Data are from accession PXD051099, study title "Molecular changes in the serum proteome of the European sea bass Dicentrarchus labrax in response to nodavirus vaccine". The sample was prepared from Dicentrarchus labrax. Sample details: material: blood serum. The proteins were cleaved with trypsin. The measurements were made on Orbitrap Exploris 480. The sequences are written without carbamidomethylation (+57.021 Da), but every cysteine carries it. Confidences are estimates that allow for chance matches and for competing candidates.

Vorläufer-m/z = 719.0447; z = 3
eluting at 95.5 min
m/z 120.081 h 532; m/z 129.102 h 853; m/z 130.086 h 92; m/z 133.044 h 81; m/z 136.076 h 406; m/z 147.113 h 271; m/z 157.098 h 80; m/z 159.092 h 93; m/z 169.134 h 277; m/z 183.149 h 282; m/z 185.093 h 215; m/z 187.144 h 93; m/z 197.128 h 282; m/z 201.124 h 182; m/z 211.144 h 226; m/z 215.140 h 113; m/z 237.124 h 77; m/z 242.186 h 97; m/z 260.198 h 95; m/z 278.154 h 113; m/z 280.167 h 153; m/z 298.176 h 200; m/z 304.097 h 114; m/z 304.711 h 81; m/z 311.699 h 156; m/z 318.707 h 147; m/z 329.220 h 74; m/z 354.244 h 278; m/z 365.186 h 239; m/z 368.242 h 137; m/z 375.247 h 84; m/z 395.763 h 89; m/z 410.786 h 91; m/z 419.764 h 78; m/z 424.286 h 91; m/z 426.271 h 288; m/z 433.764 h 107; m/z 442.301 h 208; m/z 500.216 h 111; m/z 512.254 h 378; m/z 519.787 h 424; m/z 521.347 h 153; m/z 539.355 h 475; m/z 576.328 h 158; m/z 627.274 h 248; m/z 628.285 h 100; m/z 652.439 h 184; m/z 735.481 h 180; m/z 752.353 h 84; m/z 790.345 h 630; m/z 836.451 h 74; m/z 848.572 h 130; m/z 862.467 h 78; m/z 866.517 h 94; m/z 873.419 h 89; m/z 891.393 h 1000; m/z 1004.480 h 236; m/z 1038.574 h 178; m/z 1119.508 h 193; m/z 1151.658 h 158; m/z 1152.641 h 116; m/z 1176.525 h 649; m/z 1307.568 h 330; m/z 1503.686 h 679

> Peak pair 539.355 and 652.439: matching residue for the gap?
The interval measures 113.084 and matches leucine or isoleucine (L/I), residue mass 113.084.

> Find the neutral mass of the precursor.
2154.112 Da; that is (m/z − 1.00728) times 3.

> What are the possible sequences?
IPSIKIPVMGDLTYDFSMK [0.99]

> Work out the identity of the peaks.
mz,ion
147.11,y1
278.15,y2
365.19,y3
512.25,y4
790.35,y6
891.39,y7
1004.48,y8
1119.51,y9
1176.53,y10
1307.57,y11
1503.69,y13
752.35,y13++
211.14,b2
298.18,b3
539.36,b5
652.44,b6
375.25,b7++
1151.66,b11
576.33,b11++
129.10,y1-H2O
130.09,y1-NH3
280.17,b3-H2O
521.35,b5-H2O
183.15,a2
157.10,int. PS-CO
169.13,int. PV-CO
185.09,int. PS
187.14,int. LT-CO
197.13,int. PV
201.12,int. SI
215.14,int. LT
242.19,int. IK
304.10,int. MGD
329.22,int. SIK
426.27,int. PSIK
442.30,int. SIKI
500.22,int. PVMGD
120.08,Imm-F
136.08,Imm-Y

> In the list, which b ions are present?
b2, b3, b5, b6, b7 and b11.

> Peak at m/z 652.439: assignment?
The peak at m/z 652.439 comes from b6, that is, the first 6 residues (IPSIKI), charge 1+.

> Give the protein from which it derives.
Vitellogenin domain-containing protein (pum2, A0A8C4GTF6), residues 2737 to 2755.